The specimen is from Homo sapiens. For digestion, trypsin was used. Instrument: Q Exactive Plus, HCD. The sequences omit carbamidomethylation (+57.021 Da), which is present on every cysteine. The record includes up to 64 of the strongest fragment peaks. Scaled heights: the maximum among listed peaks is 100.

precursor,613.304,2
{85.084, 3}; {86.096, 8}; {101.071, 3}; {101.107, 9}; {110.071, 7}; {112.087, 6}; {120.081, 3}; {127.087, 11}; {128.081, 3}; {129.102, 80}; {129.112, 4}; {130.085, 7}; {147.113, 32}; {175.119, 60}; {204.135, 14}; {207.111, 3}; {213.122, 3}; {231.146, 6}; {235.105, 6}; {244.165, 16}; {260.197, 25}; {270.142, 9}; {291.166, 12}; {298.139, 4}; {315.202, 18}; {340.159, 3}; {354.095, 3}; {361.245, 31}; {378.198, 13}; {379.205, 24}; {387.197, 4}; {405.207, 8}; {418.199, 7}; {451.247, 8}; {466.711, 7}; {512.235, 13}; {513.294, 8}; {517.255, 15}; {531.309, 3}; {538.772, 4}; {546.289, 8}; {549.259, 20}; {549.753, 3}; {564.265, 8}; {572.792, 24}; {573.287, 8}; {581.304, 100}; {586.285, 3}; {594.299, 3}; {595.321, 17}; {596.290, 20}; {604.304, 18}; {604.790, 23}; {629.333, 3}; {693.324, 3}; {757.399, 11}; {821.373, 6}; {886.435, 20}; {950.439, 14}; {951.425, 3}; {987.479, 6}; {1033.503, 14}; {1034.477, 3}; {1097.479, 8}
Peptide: KFEQM[+15.9949]KQDR, confident, 99%
Mods: oxidation on M5 | Calculated monoisotopic mass: 1224.5921 Da | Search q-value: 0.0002 | Neutral mass: 1224.593 Da | Order taken from the database: Q7-D8
Fragment assignments: {"imm(Q)": 101.071, "a1": 101.107, "imm(R-NH3)": 112.087, "imm(F)": 120.081, "imm(R)": 129.112, "y1": 175.119, "b3-H2O": 387.197, "b3": 405.207, "y3": 418.199, "y7-H2O²⁺": 466.711, "y4": 546.289, "y8²⁺": 549.259, "precursor-H2O²⁺": 604.304, "precursor-NH3²⁺": 604.790, "y5-CH4SO": 629.333, "y5": 693.324, "y6": 821.373, "y7": 950.439, "b8-CH4SO": 987.479, "b8-NH3": 1034.477, "y8": 1097.479}